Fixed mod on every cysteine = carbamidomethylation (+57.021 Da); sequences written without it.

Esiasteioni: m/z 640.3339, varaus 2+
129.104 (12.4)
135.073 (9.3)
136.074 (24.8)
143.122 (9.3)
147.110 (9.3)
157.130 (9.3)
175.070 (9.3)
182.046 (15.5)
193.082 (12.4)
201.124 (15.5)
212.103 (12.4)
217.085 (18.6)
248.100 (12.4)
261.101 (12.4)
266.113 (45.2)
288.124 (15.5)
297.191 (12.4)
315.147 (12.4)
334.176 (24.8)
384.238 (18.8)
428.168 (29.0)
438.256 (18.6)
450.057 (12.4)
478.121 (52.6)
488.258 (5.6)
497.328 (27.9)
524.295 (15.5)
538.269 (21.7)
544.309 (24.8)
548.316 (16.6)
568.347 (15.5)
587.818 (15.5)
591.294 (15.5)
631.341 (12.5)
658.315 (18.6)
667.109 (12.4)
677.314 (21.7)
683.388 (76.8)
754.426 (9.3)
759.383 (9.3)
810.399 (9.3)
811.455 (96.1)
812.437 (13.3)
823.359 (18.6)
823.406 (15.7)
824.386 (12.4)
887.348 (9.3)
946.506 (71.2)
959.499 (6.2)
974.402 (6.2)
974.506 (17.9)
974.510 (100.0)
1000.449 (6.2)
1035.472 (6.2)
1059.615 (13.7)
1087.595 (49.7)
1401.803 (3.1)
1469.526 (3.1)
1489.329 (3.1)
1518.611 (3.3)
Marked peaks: y2 +SS = 193.082 | b3 +RVQ = 384.238 | b4 +L = 497.328 | b5 +A = 568.347 | b6 +D = 683.388 | b7 +Q = 811.455 | b8 +Y = 974.506 | b9 +L = 1087.595 | b9²⁺ = 544.309 | b10²⁺ +S = 587.818 | y2-H2O = 175.070 | precursor-H2O²⁺ = 631.341 | Imm-Y = 136.074
Proposed sequence: RVQLADQYLSS
Confidence: 99%
Runners-up: none close
PTMs: none | Molecular formula: C55H90N16O19 | Precursor mass error: -2.8 ppm | Intensity explained: 33% | Bonds covered: 8 of 10 | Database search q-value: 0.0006 | Precursor neutral mass: 1278.653 Da | Order not shown by the fragments: R1-Q3

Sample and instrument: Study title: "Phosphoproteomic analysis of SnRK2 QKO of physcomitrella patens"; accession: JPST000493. Conditions of this sample: organism: Physcomitrella patens. Cleaved with trypsin. Instrument = TripleTOF 5600.